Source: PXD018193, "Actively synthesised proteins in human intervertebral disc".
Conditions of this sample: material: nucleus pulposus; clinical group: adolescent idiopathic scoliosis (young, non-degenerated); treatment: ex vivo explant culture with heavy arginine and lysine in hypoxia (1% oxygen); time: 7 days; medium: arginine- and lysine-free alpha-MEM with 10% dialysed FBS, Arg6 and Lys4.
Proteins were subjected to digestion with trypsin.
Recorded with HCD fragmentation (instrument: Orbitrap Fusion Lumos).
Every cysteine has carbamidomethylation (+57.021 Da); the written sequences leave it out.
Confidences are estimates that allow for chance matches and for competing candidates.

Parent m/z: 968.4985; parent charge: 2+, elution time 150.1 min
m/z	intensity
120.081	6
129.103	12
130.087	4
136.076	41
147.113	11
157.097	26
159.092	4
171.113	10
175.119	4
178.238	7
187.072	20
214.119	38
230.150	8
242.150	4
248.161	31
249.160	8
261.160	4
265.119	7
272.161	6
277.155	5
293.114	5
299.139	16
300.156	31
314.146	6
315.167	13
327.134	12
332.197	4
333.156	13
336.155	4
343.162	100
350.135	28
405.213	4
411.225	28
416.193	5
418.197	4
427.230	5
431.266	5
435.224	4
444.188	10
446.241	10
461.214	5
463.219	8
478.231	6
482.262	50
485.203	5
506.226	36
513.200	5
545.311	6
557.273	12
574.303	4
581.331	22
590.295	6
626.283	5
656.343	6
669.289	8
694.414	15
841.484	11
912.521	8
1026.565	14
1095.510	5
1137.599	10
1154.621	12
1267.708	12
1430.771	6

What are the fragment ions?
y1 = 147.113, y2 = 248.161, y3 = 411.225, y4 = 482.262, y5 = 581.331, y6 = 694.414, y7 = 841.484, y8 = 912.521, y9 = 1026.565, y10 = 1154.621, y11 = 1267.708, y12 = 1430.771, b1 = 157.097, b2 = 214.119, b3 = 343.162, b4 = 506.226, b5 = 669.289, b9 = 1095.510, y1-NH3 = 130.087, y2-H2O = 230.150, y10-NH3 = 1137.599, a1 = 129.103, a3 = 315.167, a4 = 478.231, VA internal = 171.113, GE internal = 187.072, LQ internal = 242.150, YL-CO internal = 249.160, FL internal = 261.160, YT internal = 265.119, YL internal = 277.155, EY internal = 293.114, YY-CO internal = 299.139, QNA internal = 314.146, YY internal = 327.134, AFL internal = 332.197, NAF internal = 333.156, AYT internal = 336.155, GEY internal = 350.135, YLQ internal = 405.213, LQNA internal = 427.230, AFLV internal = 431.266, VAYT internal = 435.224, NAFL internal = 446.241, QNAF internal = 461.214, GEYY internal = 513.200, immonium F = 120.081, immonium Y = 136.076

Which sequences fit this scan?
[Carbamyl]-LGEYYLQNAFLVAYTK
ID confidence: good, 90%